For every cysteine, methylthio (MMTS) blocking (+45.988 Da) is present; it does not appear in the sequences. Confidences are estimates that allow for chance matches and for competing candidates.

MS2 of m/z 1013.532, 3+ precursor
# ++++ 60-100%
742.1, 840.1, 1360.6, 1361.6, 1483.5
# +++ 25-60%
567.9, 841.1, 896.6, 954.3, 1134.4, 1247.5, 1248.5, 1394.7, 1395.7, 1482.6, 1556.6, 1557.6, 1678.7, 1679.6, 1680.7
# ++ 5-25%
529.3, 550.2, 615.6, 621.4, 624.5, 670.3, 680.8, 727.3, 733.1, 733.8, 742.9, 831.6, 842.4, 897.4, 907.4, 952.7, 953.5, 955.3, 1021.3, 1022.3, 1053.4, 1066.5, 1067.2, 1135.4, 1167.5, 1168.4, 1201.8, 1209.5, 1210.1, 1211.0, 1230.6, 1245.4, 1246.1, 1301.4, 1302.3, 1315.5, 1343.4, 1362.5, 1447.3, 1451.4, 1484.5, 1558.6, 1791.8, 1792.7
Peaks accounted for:
m/z 670.3: y7
m/z 727.3: y8
m/z 954.3: y10
m/z 1053.4: y11
m/z 1167.5: y12
m/z 1482.6: y15
m/z 742.1: y15^2
m/z 1678.7: y17
m/z 840.1: y17^2
m/z 1791.8: y18
m/z 896.6: y18^2
m/z 953.5: y19^2
m/z 1066.5: y21^2
m/z 1210.1: y24^2
m/z 1245.4: y25^2
m/z 1301.4: y26^2
m/z 1394.7: y28^2
m/z 1451.4: y29^2
m/z 550.2: b5
m/z 907.4: b9
m/z 1021.3: b10
m/z 1134.4: b11
m/z 567.9: b11^2
m/z 1247.5: b12
m/z 624.5: b12^2
m/z 1360.6: b13
m/z 680.8: b13^2
m/z 1556.6: b15
m/z 1022.3: b10 isotope
m/z 1135.4: b11 isotope
m/z 1248.5: b12 isotope
m/z 1361.6: b13 isotope
m/z 1483.5: y15 isotope
m/z 1557.6: b15 isotope
m/z 1679.6: y17 isotope
m/z 1792.7: y18 isotope
Putative IDs:
#1 HIADLAGNDNIILPVPAFNVINGGSHAGNK, 99%
PTMs: none; Elemental formula: C134H212N40O41; Matched intensity: 74%; Bonds covered: 16 of 29

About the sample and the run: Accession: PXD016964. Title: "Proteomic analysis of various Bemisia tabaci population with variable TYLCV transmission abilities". This one is from Bemisia tabaci. Recorded for this sample: material: whole adult insects; medium: cotton seedlings. Peptides were produced with trypsin as the protease. Data acquired on LTQ Orbitrap Velos. Fragment masses are of low resolution, good to about 0.5 m/z.